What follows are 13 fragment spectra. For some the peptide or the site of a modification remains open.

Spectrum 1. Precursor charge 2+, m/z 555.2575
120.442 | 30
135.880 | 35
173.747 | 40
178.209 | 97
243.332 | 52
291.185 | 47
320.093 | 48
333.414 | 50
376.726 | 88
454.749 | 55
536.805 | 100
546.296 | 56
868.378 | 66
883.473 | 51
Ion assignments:
868.378	y_7
Peptide call: LQC[Carbamidomethyl]TVC[Carbamidomethyl]SNK
Confidence: 0.60

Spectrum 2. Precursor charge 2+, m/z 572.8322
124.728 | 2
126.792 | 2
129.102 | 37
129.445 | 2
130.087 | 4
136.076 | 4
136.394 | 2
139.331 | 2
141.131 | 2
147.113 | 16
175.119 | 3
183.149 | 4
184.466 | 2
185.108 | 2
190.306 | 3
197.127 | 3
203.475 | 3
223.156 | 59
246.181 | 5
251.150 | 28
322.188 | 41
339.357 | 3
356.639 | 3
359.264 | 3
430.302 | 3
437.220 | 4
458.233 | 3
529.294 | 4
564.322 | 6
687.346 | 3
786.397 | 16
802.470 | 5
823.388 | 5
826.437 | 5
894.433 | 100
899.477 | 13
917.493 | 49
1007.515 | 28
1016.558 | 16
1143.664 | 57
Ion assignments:
147.113	y_1
246.181	y_2
359.264	y_3
430.302	y_4
802.470	y_8
917.493	y_9
1016.558	y_10
786.397	b_8
899.477	b_9
129.102	y_1-H2O
130.087	y_1-NH3
564.322	p-NH3 2+
Peptide call: KVDGSVEALVK
Confidence: 0.99

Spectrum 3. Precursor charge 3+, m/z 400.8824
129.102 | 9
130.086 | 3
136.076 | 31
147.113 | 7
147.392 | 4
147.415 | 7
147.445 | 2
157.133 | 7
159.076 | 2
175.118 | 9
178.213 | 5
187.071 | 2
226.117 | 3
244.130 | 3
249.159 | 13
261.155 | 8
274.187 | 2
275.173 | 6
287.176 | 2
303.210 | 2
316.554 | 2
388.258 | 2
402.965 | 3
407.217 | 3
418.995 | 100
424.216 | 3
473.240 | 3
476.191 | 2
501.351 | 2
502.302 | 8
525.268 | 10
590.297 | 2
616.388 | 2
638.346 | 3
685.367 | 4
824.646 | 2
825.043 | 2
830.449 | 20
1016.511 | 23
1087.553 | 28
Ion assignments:
175.118	y_1
287.176	y_4 2+
830.449	y_6
473.240	y_7 2+
1016.511	y_8
1087.553	y_9
685.367	y_5-NH3
407.217	y_6-NH3 2+
157.133	a_2
Peptide call: LAADQEELRR
Confidence: 0.95

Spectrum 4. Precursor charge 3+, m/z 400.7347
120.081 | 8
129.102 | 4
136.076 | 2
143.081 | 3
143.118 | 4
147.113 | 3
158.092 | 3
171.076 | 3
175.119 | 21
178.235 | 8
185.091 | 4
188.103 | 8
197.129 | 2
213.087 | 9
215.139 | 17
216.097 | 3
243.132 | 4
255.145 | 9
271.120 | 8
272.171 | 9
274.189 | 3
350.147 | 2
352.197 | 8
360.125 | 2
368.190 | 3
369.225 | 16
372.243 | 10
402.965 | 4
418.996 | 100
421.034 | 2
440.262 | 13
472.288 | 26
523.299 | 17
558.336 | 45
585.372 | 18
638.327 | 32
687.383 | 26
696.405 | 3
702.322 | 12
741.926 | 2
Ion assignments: none
Peptide call: unassigned

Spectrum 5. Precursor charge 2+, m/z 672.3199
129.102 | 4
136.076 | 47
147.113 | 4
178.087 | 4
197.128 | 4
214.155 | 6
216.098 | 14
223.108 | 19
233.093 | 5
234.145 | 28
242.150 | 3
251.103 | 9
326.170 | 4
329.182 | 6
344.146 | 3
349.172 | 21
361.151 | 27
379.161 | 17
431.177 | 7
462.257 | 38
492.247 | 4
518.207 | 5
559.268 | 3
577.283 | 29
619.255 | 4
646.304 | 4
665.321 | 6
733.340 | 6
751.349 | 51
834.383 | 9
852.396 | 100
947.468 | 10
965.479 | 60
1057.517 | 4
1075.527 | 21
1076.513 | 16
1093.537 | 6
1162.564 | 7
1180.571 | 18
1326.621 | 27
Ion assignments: none
Peptide call: unidentified

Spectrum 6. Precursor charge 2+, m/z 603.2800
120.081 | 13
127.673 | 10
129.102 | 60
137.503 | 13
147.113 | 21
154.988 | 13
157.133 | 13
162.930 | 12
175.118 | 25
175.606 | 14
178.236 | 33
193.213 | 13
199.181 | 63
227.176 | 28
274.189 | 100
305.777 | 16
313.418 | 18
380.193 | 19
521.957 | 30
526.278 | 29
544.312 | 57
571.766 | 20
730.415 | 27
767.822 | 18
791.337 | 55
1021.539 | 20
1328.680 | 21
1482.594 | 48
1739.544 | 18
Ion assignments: none
Peptide call: unknown

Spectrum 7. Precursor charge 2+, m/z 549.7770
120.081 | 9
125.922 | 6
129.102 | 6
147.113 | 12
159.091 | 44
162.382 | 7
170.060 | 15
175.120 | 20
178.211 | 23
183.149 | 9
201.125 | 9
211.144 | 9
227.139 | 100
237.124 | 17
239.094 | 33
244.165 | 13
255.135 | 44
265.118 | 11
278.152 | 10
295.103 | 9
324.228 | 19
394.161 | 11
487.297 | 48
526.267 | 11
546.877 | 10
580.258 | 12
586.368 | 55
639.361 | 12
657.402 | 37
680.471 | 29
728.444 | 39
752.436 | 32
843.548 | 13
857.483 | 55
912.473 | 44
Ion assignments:
147.113	y_1
278.152	y_2
526.267	y_4
639.361	y_5
752.436	y_6
912.473	y_7
129.102	y_1-H2O
120.081	imm(F)
159.091	imm(W)
Peptide call: WC[Carbamidomethyl]LLTFMK
Confidence: 0.95

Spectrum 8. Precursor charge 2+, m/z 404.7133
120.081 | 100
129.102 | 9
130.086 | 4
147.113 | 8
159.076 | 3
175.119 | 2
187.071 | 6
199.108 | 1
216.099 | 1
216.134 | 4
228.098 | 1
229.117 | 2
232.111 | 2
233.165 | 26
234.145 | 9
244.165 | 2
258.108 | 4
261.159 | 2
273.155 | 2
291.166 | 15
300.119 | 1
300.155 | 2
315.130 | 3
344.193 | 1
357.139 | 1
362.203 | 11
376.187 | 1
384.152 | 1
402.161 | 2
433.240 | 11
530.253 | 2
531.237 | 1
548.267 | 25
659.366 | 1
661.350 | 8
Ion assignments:
147.113	y_1
234.145	y_2
291.166	y_3
362.203	y_4
433.240	y_5
548.267	y_6
661.350	y_7
261.159	b_2
376.187	b_3
129.102	y_1-H2O
130.086	y_1-NH3
216.134	y_2-H2O
273.155	y_3-H2O
344.193	y_4-H2O
530.253	y_6-H2O
531.237	y_6-NH3
233.165	a_2
159.076	internal DA-CO
187.071	internal DA
216.099	internal AGS
229.117	internal LD
258.108	internal DAA
300.155	internal LDA
315.130	internal DAAG
120.081	imm(F)
Peptide call: FLDAAGSK
Confidence: 0.98

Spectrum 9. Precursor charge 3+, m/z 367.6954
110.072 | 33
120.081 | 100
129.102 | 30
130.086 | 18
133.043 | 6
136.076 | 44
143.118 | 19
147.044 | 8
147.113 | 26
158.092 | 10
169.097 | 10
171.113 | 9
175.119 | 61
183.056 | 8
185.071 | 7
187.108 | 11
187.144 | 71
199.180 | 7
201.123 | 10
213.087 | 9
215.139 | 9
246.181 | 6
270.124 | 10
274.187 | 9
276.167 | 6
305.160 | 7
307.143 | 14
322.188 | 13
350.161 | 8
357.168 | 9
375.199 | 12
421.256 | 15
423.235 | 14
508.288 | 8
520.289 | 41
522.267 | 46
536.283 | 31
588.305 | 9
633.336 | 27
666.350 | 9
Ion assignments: none
Peptide call: unidentified

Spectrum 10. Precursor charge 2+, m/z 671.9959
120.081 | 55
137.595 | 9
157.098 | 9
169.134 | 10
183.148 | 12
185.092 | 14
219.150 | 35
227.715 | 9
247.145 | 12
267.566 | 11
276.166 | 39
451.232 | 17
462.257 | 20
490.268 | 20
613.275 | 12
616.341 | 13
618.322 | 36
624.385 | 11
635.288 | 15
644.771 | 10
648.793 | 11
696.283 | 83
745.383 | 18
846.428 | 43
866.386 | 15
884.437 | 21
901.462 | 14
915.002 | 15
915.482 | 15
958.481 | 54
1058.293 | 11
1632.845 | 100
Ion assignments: none
Peptide call: no reliable match

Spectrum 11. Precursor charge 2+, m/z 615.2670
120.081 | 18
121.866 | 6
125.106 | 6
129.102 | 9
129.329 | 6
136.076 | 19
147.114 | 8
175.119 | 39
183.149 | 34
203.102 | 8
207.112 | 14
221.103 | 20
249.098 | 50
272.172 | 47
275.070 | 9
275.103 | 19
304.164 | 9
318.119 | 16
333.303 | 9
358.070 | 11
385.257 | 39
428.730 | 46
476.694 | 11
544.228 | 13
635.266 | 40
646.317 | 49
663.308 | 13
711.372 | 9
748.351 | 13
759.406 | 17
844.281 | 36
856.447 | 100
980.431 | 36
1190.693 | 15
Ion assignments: none
Peptide call: no reliable match

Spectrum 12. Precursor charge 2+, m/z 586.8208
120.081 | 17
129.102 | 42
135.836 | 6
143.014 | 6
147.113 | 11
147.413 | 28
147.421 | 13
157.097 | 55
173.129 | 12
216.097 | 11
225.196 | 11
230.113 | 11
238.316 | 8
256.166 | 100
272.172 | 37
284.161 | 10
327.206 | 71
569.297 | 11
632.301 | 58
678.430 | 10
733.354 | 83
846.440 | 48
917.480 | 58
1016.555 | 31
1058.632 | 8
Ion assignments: none
Peptide call: unknown

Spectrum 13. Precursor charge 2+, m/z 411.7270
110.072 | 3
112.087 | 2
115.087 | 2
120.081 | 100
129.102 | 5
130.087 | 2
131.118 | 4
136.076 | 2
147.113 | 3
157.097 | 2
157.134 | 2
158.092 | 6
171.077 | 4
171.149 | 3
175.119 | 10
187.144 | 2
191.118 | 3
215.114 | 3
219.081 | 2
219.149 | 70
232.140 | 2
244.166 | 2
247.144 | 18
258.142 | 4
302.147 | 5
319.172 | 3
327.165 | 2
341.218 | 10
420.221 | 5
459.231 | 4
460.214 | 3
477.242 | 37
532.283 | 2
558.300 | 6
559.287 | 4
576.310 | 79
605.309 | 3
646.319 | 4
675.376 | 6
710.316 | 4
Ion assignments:
175.119	y_1
232.140	y_2
319.172	y_3
420.221	y_4
477.242	y_5
576.310	y_6
675.376	y_7
247.144	b_2
158.092	y_1-NH3
215.114	y_2-NH3
302.147	y_3-NH3
459.231	y_5-H2O
460.214	y_5-NH3
558.300	y_6-H2O
559.287	y_6-NH3
219.149	a_2
129.102	internal VG-CO
157.097	internal VG
112.087	imm(R-NH3)
120.081	imm(F)
Peptide call: FVVGTSGR
Confidence: 0.99

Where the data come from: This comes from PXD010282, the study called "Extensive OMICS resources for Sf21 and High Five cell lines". The study's record names Spodoptera frugiperda and Trichoplusia ni. The proteins were cleaved with trypsin. Peaks come from MaxQuant's processed lists, in which most multiply charged fragments are given as 1+.